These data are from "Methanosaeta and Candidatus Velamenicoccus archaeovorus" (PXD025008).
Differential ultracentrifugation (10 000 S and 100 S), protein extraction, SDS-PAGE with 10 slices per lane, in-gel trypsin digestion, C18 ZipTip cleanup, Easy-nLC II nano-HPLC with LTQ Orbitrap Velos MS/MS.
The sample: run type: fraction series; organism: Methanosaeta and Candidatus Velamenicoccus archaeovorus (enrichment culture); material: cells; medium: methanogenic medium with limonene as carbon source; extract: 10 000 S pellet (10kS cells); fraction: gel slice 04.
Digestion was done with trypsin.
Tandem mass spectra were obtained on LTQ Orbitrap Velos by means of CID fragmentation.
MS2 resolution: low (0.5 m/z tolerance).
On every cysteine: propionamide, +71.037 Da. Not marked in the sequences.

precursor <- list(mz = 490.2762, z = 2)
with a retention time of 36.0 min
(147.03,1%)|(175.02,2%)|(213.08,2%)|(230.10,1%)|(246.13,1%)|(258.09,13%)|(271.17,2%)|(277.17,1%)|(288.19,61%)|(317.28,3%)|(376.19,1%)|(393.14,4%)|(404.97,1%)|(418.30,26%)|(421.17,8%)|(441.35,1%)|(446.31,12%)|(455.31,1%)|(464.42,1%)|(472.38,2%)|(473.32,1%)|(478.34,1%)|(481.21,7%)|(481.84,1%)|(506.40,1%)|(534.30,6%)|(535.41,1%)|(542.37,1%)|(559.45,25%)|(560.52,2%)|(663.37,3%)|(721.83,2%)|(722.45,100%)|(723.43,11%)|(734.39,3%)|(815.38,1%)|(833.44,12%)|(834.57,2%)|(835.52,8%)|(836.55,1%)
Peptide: SGIYLEAVK
Reliability: high
Not ruled out: none close
Chemical formula: C45H74N10O14
Error: -0.8 ppm
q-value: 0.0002
Precursor neutral mass: 978.538 Da
Order not fixed by the main ion series: S1-G2
Annotation: {"722.45": "y(6)", "418.30": "y(7)++", "559.45": "y(5)", "258.09": "b(3)", "833.44": "b(8)", "446.31": "y(4)", "723.43": "y(6) isotope", "421.17": "b(4)", "835.52": "y(7)", "481.21": "parent-H2O++", "534.30": "b(5)", "663.37": "b(6)", "317.28": "y(3)", "734.39": "b(7)", "271.17": "y(5)-H2O++", "834.57": "b(8) isotope", "560.52": "y(5) isotope", "836.55": "y(7) isotope", "535.41": "b(5) isotope"}